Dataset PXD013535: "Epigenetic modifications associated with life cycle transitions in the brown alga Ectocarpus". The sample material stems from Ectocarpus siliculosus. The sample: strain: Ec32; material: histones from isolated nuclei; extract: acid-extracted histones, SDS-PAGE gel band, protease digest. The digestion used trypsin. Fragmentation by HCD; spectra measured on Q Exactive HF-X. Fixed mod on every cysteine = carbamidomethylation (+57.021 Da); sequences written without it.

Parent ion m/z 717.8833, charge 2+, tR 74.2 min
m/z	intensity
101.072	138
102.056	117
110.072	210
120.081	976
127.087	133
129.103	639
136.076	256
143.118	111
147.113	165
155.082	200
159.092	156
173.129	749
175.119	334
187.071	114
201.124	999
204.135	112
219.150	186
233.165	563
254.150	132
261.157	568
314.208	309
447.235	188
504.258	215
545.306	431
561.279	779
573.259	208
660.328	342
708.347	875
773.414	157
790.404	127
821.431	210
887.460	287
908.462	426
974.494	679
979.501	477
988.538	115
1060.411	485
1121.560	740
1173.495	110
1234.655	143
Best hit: SLIFSNLDGEALR (very high)
Theoretical neutral mass: 1433.7514 Da
Matched intensity: 51%
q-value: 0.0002
From protein: Uncharacterized protein (Esi_0280_0004, D7FUV5)
Position in protein: 255-267
Neutral mass: 1433.752 Da
Residues the ladder does not order: S1-L2, G9-L12
Peak annotations: {"201.124": "b2", "120.081": "immonium F", "561.279": "y10^2", "173.129": "a2", "1121.560": "y10", "974.494": "y9", "545.306": "y5", "660.328": "y6", "175.119": "y1", "314.208": "b3", "887.460": "y8", "773.414": "y7", "1234.655": "y11", "102.056": "immonium E", "187.071": "GE internal"}